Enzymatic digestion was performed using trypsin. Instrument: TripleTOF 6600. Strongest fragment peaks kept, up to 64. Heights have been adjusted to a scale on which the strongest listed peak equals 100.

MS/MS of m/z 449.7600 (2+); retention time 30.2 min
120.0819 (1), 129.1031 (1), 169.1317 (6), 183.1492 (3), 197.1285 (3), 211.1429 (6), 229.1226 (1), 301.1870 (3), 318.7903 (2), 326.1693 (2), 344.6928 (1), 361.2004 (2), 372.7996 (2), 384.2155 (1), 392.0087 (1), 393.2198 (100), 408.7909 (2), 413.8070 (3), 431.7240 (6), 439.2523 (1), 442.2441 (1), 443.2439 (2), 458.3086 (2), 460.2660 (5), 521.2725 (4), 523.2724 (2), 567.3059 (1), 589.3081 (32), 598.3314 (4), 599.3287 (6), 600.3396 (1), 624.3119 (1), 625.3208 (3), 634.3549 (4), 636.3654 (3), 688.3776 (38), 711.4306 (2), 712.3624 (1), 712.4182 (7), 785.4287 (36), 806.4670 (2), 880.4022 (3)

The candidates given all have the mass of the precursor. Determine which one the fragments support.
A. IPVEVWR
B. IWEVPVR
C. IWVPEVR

Which one? A, IPVEVWR.

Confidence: secure
Assignments:
393.2198  y6++
688.3776  y5+
785.4287  y6+
589.3081  y4+
169.1317  int PV-CO
211.1429  b2+
460.2660  y3+
183.1492  a2+
197.1285  int PV
361.2004  y2+
443.2439  y3-NH3+
326.1693  int PVE
344.6928  y5++
384.2155  y6-H2O++
439.2523  b4+